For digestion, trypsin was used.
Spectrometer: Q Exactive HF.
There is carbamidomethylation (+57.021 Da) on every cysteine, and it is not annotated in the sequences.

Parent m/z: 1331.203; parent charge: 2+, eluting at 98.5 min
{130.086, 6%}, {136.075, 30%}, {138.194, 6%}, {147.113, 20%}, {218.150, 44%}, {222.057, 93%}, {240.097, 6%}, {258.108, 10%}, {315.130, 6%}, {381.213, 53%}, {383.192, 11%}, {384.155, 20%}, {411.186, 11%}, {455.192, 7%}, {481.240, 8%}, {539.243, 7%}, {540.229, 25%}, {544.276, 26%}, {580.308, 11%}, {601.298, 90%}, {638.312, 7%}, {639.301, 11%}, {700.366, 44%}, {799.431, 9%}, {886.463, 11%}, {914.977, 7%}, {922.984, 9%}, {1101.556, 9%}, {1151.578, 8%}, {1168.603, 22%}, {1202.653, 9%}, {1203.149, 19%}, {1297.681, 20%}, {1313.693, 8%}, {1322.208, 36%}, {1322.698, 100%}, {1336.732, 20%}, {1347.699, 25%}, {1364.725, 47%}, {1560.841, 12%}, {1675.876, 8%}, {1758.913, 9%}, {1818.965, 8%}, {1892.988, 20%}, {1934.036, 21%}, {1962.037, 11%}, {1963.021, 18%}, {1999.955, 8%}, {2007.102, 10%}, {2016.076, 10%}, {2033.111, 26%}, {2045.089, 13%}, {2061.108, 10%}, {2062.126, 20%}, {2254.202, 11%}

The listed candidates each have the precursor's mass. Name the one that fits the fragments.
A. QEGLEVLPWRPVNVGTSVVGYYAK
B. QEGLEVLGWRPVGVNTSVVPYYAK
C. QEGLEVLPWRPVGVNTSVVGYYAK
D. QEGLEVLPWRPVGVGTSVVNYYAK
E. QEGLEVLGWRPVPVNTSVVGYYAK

Candidate E. The number of matched b and y ions is 14 for A, 11 for B, 16 for C, 10 for D and 19 for E.

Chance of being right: 0.99
Fragment matches:
  130.086 y1-NH3
  136.075 Imm-Y
  147.113 y1
  218.150 y2
  240.097 b2-H2O
  258.108 b2
  315.130 b3
  381.213 y3
  384.155 int GYY
  411.186 b4-NH3
  455.192 int GYYA
  539.243 b5-H2O
  540.229 b5-NH3
  544.276 y4
  601.298 y5
  638.312 b6-H2O
  639.301 b6-NH3
  700.366 y6
  799.431 y7
  886.463 y8
  922.984 b17-H2O 2+
  1101.556 y10
  1151.578 b10-NH3
  1168.603 b10
  1202.653 y22 2+
  1203.149 y22 2+ isotope
  1297.681 y12
  1322.208 p-H2O 2+
  1322.698 p-NH3 2+
  1336.732 a12
  1347.699 b12-NH3
  1364.725 b12
  1560.841 b14
  1758.913 b16-NH3
  1818.965 y16-NH3
  1892.988 y17
  1934.036 a18
  1962.037 b18
  2033.111 a19
  2061.108 b19
  2062.126 b19 isotope